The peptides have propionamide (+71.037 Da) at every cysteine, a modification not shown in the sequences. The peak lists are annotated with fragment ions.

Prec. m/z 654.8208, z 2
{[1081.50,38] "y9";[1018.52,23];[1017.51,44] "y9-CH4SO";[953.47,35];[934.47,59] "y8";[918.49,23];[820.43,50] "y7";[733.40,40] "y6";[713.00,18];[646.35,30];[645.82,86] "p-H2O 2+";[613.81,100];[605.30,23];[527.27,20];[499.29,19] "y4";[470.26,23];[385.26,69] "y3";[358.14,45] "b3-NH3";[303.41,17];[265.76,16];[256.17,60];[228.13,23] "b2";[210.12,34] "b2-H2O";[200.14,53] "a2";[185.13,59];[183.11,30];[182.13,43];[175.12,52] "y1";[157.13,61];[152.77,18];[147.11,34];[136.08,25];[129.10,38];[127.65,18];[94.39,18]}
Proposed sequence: QVM[+15.9949]NSSFNPLR (high, 99%)
Cleavages seen: 7 of 10
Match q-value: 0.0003
Species: Bos taurus

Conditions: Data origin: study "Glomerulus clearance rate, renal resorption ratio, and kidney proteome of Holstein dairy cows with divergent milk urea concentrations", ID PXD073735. The sample was obtained from Bos taurus. The protein sample was treated with trypsin for digestion. The peptides were measured on Q Exactive HF.